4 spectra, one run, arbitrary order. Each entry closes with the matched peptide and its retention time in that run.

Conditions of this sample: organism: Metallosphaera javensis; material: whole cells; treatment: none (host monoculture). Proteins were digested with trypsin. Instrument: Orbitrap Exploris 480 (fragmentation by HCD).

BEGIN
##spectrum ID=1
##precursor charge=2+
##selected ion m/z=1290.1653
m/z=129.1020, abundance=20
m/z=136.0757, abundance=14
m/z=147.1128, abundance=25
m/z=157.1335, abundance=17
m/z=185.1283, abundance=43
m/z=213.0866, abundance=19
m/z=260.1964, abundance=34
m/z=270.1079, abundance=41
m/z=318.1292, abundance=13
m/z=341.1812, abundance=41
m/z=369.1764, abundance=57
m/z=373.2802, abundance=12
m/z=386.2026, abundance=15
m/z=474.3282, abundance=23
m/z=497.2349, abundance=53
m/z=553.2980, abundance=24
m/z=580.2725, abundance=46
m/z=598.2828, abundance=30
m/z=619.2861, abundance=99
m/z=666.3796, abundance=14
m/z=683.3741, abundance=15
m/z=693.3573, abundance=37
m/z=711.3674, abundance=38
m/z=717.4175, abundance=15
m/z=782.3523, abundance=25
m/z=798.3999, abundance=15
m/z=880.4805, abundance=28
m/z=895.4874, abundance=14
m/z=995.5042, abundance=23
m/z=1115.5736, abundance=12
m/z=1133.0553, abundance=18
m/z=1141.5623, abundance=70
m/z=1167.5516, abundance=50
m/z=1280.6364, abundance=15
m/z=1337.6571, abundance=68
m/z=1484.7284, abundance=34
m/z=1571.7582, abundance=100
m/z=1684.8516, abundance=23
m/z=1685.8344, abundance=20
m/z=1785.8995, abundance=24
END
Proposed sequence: IAIPN[+0.9840]GVQTISFGLGDDYNETILK
ID confidence: 0.95
Peak identities: 129.1020 y(1)-H2O, 136.0757 immonium Y, 147.1128 y(1), 157.1335 a(2), 185.1283 b(2), 213.0866 int PN[+0.9840], 260.1964 y(2), 270.1079 int PN[+0.9840]G, 369.1764 int PN[+0.9840]GV, 373.2802 y(3), 386.2026 int GVQT, 474.3282 y(4), 497.2349 int PN[+0.9840]GVQ, 598.2828 int PN[+0.9840]GVQT, 666.3796 b(7), 717.4175 y(6), 880.4805 y(7), 895.4874 b(9), 995.5042 y(8), 1133.0553 y(21)-NH3++, 1141.5623 y(21)++, 1167.5516 y(10), 1280.6364 y(11), 1337.6571 y(12), 1484.7284 y(13), 1571.7582 y(14), 1684.8516 y(15), 1785.8995 y(16)
Recorded at 75.8 min

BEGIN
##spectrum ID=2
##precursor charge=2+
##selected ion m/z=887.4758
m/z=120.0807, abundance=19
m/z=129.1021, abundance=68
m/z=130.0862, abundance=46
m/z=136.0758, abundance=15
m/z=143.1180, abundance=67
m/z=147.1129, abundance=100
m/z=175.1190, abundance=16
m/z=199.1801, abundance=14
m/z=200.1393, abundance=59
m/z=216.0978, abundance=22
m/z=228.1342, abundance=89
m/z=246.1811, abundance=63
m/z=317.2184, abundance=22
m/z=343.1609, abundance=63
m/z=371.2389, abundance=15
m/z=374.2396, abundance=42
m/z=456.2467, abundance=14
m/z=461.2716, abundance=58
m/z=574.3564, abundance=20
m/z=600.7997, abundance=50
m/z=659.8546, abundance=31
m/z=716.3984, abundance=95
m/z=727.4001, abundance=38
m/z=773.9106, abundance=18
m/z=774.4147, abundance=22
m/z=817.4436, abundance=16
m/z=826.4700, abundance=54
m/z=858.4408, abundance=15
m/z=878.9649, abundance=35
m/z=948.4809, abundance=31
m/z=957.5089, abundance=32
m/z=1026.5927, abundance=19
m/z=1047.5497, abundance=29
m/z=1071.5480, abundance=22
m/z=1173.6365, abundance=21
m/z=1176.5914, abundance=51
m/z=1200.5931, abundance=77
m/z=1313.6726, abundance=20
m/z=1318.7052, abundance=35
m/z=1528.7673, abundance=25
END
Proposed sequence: NLDIK[+14.0157]EVMNEISGAVK
ID confidence: 0.90
Peak identities: 129.1021 y(1)-H2O, 130.0862 y(1)-NH3, 147.1129 y(1), 200.1393 a(2), 216.0978 int SGA, 228.1342 b(2), 246.1811 y(2), 317.2184 y(3), 343.1609 b(3), 374.2396 y(4), 456.2467 b(4), 461.2716 y(5), 574.3564 y(6), 600.7997 b(10)++, 659.8546 y(12)++, 716.3984 y(13)++, 727.4001 b(6), 773.9106 y(14)++, 774.4147 y(14)++ isotope, 817.4436 y(8), 826.4700 b(7), 878.9649 precursor-NH3++, 948.4809 y(9), 957.5089 b(8), 1047.5497 y(10), 1071.5480 b(9), 1176.5914 y(11), 1200.5931 b(10), 1313.6726 b(11), 1318.7052 y(12), 1528.7673 b(14)
Recorded at 71.7 min

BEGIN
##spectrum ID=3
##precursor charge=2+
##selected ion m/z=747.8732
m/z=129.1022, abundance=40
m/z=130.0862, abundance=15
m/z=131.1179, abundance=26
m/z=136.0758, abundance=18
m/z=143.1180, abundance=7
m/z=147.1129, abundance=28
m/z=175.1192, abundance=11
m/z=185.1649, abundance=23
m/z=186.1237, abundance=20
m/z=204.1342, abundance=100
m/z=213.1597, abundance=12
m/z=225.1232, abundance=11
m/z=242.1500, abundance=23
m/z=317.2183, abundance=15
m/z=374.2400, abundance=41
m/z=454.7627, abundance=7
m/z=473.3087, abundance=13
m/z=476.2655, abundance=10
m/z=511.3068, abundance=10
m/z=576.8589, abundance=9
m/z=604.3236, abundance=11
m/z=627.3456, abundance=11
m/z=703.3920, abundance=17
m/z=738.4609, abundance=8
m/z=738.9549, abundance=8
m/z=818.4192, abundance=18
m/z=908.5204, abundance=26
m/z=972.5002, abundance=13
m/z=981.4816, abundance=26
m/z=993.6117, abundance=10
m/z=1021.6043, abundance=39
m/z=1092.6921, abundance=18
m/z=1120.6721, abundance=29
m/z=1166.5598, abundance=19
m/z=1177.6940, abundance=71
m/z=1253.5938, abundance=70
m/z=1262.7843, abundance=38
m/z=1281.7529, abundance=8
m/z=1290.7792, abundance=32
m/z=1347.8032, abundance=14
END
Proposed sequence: LQSGQYDVQGLMR
ID confidence: 0.99
Peak identities: 136.0758 immonium Y, 175.1192 y(1), 225.1232 b(2)-NH3, 242.1500 b(2), 476.2655 y(4), 604.3236 y(5), 703.3920 y(6), 818.4192 y(7), 981.4816 y(8), 1166.5598 y(10), 1253.5938 y(11)
Recorded at 45.4 min

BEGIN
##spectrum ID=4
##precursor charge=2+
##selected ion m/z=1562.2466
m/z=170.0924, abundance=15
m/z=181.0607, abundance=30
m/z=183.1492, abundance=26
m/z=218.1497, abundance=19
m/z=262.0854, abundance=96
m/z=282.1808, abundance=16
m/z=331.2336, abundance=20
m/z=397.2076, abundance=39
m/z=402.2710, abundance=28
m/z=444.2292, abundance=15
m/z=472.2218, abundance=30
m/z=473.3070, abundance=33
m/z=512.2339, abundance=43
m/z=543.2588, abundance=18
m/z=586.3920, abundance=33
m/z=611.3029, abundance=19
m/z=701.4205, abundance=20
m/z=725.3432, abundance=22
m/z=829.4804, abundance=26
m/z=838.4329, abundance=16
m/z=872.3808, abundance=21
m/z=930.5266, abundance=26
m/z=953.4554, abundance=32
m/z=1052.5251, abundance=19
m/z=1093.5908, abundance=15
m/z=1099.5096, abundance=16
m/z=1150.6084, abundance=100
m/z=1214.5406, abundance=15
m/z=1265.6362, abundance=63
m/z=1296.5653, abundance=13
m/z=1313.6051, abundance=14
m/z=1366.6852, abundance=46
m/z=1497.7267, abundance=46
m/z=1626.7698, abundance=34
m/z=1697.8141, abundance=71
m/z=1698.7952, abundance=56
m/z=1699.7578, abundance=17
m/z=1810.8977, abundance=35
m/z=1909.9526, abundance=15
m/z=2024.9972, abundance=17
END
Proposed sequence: NM[+15.9949]PLADDVNLDVIAEMTN[+0.9840]GYTGADIAALAK
ID confidence: 0.98
Peak identities: 218.1497 y(2), 262.0854 b(2), 282.1808 int PLA, 331.2336 y(3), 397.2076 int PLAD, 402.2710 y(4), 444.2292 a(4), 472.2218 b(4), 473.3070 y(5), 512.2339 int PLADD, 543.2588 b(5), 586.3920 y(6), 611.3029 int PLADDV, 701.4205 y(7), 829.4804 y(9), 872.3808 b(8), 930.5266 y(10), 1093.5908 y(11), 1099.5096 b(10), 1150.6084 y(12), 1214.5406 b(11), 1265.6362 y(13), 1296.5653 b(12)-NH3, 1313.6051 b(12), 1366.6852 y(14), 1497.7267 b(14), 1626.7698 b(15), 1697.8141 y(17), 1810.8977 y(18), 1909.9526 y(19), 2024.9972 y(20)
Recorded at 77.1 min